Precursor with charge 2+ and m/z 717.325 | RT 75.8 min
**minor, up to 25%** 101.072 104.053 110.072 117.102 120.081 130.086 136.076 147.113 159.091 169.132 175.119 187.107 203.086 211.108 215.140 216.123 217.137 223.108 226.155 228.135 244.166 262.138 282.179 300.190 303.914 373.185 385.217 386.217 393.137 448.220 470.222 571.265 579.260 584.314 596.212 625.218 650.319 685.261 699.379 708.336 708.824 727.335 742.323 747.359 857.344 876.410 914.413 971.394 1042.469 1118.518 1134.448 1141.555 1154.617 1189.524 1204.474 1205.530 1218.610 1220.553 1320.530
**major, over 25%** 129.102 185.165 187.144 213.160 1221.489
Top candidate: IVSYNDYMWDK, probability 0.99
Chemical formula: C66H92N14O20S | Monoisotopic mass: 1432.6333 Da | Bonds covered: 9 of 10 | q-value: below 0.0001 | Species: Mus musculus | Order taken from the database: I1-V2
Annotation: 104.053 is M immonium, 129.102 is y1-H2O, 130.086 is y1-NH3, 136.076 is Y immonium, 147.113 is y1, 159.091 is W immonium, 185.165 is a2, 187.107 is internal-VS, 213.160 is b2, 262.138 is y2, 282.179 is b3-H2O, 300.190 is b3, 448.220 is y3, 579.260 is y4, 742.323 is y5, 857.344 is y6, 971.394 is y7, 1134.448 is y8, 1221.489 is y9

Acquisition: The material is from Mus musculus. Sample conditions: genotype: wild type; health: healthy. The enzyme used for digestion was trypsin. Run on Q Exactive HF-X, fragmented with HCD.